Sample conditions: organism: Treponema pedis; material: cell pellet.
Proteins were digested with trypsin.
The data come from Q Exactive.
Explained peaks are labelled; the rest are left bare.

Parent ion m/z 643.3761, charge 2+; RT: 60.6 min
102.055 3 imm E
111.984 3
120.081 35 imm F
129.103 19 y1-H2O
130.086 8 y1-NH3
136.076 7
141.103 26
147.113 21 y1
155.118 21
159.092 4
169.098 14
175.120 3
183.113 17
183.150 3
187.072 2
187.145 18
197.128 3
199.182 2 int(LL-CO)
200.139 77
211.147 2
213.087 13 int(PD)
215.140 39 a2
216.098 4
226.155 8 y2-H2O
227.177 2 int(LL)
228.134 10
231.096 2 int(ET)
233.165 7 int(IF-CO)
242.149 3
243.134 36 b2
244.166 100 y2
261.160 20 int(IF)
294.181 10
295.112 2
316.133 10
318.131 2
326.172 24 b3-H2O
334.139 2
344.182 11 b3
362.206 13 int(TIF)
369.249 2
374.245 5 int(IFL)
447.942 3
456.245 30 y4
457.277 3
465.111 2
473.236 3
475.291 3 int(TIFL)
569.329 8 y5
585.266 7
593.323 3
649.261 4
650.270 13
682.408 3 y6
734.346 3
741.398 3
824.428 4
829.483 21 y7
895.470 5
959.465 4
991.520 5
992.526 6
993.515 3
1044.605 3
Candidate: IETIFLLPDPK - 0.99
PTMs: none; Formula: C62H100N12O17; Calculated monoisotopic mass: 1284.7329 Da; Precursor error: +3.7 ppm; Intensity explained: 58%; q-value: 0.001; Precursor neutral mass: 1284.738 Da